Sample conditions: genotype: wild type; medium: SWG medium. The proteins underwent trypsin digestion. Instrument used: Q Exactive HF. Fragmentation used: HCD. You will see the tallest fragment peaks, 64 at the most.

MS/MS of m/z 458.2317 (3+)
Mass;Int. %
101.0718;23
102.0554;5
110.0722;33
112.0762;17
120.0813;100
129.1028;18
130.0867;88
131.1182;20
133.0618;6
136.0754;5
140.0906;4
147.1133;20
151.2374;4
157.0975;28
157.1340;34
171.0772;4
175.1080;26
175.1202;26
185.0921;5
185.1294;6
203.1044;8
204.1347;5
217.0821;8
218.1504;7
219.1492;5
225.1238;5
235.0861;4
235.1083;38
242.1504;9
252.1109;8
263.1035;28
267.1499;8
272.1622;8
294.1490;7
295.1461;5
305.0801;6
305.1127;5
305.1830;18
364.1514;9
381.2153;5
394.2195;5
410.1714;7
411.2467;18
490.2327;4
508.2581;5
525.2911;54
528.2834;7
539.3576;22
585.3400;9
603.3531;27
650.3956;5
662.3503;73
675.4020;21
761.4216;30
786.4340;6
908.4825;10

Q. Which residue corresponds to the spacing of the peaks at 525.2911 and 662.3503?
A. Taking the difference yields 137.0592, in agreement with histidine (H), residue mass 137.0589.

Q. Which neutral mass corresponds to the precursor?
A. With 1.00728 as the proton mass, (m/z − 1.00728) × 3 = 1371.673 Da.

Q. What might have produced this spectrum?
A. TTDFFVHNHVR
Assignment confidence: almost certain, 99%

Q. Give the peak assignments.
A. imm(H) 110.07, imm(F) 120.08, a2 175.11, y1 175.12, b2-H2O 185.09, b2 203.10, TD internal 217.08, DF-CO internal 235.11, HN internal 252.11, DF internal 263.10, FF-CO internal 267.15, FF internal 295.15, TDF internal 364.15, y6(2+) 381.22, y3-NH3 394.22, DFF internal 410.17, y3 411.25, y4-NH3 508.26, y4 525.29, y8(2+) 528.28, y5 662.35, y6 761.42, y7 908.48

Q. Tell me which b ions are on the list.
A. b2.

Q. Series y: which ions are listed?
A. y1, y3, y4, y5, y6, y7 and y8.

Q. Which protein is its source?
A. Serine/threonine-protein phosphatase (SMACR_02648, A0A8S9A841), residues 282 to 292.

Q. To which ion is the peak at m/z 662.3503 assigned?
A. mz=662.3503; ion=y5; description=the last 5 residues (HNHVR), charge 1+